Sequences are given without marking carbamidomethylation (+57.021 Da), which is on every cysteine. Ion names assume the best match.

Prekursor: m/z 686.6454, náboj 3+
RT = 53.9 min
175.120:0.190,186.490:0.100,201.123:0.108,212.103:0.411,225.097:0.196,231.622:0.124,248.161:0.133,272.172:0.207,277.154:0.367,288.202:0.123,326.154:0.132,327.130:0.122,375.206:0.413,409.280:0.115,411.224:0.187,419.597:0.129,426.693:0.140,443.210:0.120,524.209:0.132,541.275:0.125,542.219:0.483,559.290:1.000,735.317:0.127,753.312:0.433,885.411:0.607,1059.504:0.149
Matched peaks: 375.206: y3 +PMK; 231.622: y4++ +S; 559.290: y5 +P; 885.411: y8 +PND; 443.210: y8++; 225.097: b2 +SH; 542.219: b5 +STE; 753.312: b7 +PN; 426.693: b8++ +V; 541.275: y5-H2O; 524.209: b5-H2O; 212.103: int(PN); 327.130: int(PND)
Likeliest peptide: SHSTEPNVSSFPNDPSPMK
Probability: 90%
Formula: C87H132N24O32S; Calculated monoisotopic mass: 2056.9160 Da; Share of listed intensity explained: 68%; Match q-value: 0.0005; Taxon: Rattus norvegicus

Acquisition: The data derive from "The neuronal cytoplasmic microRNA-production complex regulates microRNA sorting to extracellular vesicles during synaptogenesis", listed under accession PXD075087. This sample is of Rattus norvegicus origin. Sample conditions: material: primary embryonic neurons; time: 7 days in vitro; treatment: TRBP antibody immunoprecipitation. For digestion, trypsin was used. The instrument was Q Exactive Plus.